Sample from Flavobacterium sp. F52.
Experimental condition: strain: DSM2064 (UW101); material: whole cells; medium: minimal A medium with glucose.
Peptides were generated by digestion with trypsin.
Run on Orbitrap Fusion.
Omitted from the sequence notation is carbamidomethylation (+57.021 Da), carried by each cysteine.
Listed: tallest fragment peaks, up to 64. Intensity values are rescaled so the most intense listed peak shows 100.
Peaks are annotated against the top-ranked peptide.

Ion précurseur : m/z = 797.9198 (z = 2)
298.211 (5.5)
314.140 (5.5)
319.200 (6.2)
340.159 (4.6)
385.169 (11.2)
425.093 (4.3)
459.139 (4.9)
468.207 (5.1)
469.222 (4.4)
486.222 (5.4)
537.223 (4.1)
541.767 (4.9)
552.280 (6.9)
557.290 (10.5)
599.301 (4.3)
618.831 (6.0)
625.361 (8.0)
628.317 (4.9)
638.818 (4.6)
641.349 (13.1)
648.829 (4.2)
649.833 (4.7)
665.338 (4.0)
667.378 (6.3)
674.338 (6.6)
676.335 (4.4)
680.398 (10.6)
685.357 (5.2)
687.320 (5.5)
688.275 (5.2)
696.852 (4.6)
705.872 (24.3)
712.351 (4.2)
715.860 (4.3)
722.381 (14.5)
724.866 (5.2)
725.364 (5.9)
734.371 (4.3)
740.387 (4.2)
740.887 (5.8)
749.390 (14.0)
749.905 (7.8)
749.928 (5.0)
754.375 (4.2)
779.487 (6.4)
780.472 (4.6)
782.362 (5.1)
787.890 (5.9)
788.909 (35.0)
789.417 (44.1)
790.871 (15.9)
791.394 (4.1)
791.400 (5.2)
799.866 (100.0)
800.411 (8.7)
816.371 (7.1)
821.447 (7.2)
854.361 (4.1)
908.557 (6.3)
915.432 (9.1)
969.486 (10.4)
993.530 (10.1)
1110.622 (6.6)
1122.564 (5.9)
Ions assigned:
y3: 319.200
y6: 680.398
y12(2+): 641.349
y13(2+): 705.872
y14(2+): 749.390
b3: 314.140
b4: 385.169
b5: 486.222
b7: 688.275
b8: 816.371
b9: 915.432
b12(2+): 638.818
b13(2+): 674.338
b14(2+): 724.866
y14-18(2+): 740.387
y14-17(2+): 740.887
b5-18: 468.207
b13-18(2+): 665.338
b14-18(2+): 715.860
p-18(2+): 788.909
p-17(2+): 789.417
b14(2+)+i: 725.364
Possible peptides:
  PSEATSDKVFTLATK, probability 99%
Modifications: none | Elemental formula: C70H115N17O25 | Explained intensity: 40% | Backbone bonds with an ion: 11 of 14 | Measured neutral mass: 1593.825 Da | Termini: one end was not made by the enzyme | Residues whose order the peaks leave open: S6-D7, F10-L12